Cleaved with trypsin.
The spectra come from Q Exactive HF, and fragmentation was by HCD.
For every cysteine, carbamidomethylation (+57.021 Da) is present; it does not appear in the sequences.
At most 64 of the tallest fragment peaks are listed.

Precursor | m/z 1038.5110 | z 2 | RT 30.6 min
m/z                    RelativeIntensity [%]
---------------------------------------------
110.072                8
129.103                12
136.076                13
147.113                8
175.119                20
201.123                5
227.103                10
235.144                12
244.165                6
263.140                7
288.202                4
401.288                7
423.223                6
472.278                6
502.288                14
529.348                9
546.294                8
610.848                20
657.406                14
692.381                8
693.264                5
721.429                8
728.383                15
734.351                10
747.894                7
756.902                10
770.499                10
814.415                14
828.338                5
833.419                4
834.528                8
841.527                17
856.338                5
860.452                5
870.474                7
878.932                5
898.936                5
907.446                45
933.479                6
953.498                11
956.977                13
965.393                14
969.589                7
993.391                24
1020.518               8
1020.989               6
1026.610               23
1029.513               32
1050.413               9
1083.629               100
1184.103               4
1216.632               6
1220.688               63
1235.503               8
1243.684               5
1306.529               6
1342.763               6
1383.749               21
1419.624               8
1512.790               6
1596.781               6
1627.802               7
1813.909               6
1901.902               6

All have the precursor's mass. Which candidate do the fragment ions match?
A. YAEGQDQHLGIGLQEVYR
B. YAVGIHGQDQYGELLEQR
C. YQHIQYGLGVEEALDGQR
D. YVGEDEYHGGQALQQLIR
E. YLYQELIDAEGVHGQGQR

D fits best.

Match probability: 99%
Explained peaks: 175.119 y1 | 288.202 y2 | 401.288 y3 | 529.348 y4 | 657.406 y5 | 770.499 y6 | 841.527 y7 | 969.589 y8 | 1026.610 y9 | 1083.629 y10 | 1220.688 y11 | 610.848 y11++ | 1383.749 y12 | 692.381 y12++ | 1512.790 y13 | 756.902 y13++ | 1627.802 y14 | 814.415 y14++ | 878.932 y15++ | 1813.909 y16 | 907.446 y16++ | 956.977 y17++ | 263.140 b2 | 693.264 b6 | 856.338 b7 | 993.391 b8 | 1050.413 b9 | 1235.503 b11 | 1306.529 b12 | 1419.624 b13 | 1901.902 b17 | 747.894 y13-H2O++ | 898.936 y16-NH3++ | 235.144 a2 | 828.338 a7 | 1029.513 prec-H2O++ | 110.072 immonium H | 136.076 immonium Y